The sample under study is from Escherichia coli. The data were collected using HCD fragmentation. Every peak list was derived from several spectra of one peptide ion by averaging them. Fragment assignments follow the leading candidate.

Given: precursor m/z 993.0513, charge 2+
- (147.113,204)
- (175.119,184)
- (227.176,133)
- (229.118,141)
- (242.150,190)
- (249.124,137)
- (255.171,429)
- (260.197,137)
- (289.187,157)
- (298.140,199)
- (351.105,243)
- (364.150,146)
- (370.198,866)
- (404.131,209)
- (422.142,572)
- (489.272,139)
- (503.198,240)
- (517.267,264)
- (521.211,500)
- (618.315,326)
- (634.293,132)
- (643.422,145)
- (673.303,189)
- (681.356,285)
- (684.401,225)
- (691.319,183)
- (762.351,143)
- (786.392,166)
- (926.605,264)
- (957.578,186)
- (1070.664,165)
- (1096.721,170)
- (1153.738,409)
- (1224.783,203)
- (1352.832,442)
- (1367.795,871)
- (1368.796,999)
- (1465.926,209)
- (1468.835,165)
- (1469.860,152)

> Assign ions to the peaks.
1368.80 [y13 isotope]; 1367.80 [y13]; 370.20 [b3]; 255.17 [b2]; 618.32 [b5]; 517.27 [b4]; 684.40 [y13++]; 147.11 [y1]; 298.14 [internal PAE]; 957.58 [y9]; 1468.84 [y14]; 1070.66 [y10]; 289.19 [y3]; 1469.86 [y14 isotope]; 364.15 [internal DFT]; 643.42 [y6]; 489.27 [a4]; 227.18 [a2]

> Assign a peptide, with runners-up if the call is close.
- (fo)-LLDFTPAELNSLLQLAAK 0.99

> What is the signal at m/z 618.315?
Peak m/z 618.315 -> b5: the first 5 residues (LLDFT), charge 1+.

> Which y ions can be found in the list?
y1, y3, y6, y9, y10, y13 and y14.

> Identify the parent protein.
Ornithine carbamoyltransferase subunit I (argI, P04391), residues 12 to 29.

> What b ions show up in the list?
b2, b3, b4 and b5.